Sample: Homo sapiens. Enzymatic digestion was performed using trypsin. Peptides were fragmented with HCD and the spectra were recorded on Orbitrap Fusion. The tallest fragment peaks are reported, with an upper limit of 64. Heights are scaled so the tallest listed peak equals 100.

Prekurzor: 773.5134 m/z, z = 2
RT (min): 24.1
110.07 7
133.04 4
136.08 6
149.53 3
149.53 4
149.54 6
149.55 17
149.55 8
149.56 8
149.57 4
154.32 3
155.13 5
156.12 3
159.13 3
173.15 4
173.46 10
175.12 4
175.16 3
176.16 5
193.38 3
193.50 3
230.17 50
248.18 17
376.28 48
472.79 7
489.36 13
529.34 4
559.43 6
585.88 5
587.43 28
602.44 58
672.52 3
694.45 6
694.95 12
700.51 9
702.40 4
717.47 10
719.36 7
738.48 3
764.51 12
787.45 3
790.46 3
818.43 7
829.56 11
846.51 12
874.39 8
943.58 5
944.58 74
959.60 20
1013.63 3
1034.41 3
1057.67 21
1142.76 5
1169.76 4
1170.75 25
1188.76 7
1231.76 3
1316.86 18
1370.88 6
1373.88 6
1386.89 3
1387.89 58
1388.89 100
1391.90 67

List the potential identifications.
[TMT6plex]-K[TMT6plex]IEDLIK[TMT6plex], 99%

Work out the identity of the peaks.
230.17 [whole tag] | 376.28 [y1] | 472.79 [b4²⁺] | 489.36 [y2] | 529.34 [b5²⁺] | 559.43 [a1] | 585.88 [b6²⁺] | 587.43 [b1] | 602.44 [y3] | 672.52 [a2] | 700.51 [b2] | 717.47 [y4] | 764.51 [precursor-H2O²⁺] | 829.56 [b3] | 846.51 [y5] | 944.58 [b4] | 959.60 [y6] | 1057.67 [b5] | 1142.76 [a6] | 1170.75 [b6]